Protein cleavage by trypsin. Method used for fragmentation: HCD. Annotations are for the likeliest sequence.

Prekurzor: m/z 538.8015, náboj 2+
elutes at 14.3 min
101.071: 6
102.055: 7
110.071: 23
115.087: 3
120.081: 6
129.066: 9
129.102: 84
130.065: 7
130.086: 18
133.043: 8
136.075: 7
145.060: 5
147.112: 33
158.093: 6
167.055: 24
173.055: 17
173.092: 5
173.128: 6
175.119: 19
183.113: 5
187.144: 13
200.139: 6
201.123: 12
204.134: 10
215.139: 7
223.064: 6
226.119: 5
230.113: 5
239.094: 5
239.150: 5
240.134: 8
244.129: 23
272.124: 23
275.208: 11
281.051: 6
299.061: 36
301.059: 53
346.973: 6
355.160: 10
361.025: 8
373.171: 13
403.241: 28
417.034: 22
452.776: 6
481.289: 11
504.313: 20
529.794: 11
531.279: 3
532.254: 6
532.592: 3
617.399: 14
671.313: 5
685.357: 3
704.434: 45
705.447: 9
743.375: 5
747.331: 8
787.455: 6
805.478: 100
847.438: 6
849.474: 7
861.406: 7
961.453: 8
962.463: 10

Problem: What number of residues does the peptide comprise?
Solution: The peptide is 10 residues long.

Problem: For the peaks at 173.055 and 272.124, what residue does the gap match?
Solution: The distance between the peaks is 99.069, which fits the residue mass of valine (V), 99.068.

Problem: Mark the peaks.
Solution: 101.071 immonium Q | 129.102 y1-H2O | 130.086 y1-NH3 | 145.060 a2 | 147.112 y1 | 173.055 b2 | 173.128 internal VT-CO | 183.113 internal VT-H2O | 187.144 internal LT-CO | 201.123 internal VT | 215.139 internal LT | 230.113 internal TQ | 244.129 a3 | 272.124 b3 | 275.208 y2 | 355.160 b4-H2O | 373.171 b4 | 403.241 y7++ | 452.776 y8++ | 481.289 y9++ | 504.313 y4 | 529.794 p-H2O++ | 617.399 y5 | 704.434 y6 | 805.478 y7

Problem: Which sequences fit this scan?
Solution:
1. N(deam)GVTSLTQKK - 99%

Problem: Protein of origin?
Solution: Outer dense fiber protein 2 (ODF2, Q5BJF6), residues 18 to 27.

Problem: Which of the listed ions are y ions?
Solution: y1, y2, y4, y5, y6, y7, y8 and y9.

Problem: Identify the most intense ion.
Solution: Assignment for m/z 805.478: y7, i.e. the last 7 residues (TSLTQKK), charge 1+.

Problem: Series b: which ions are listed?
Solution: b2, b3 and b4.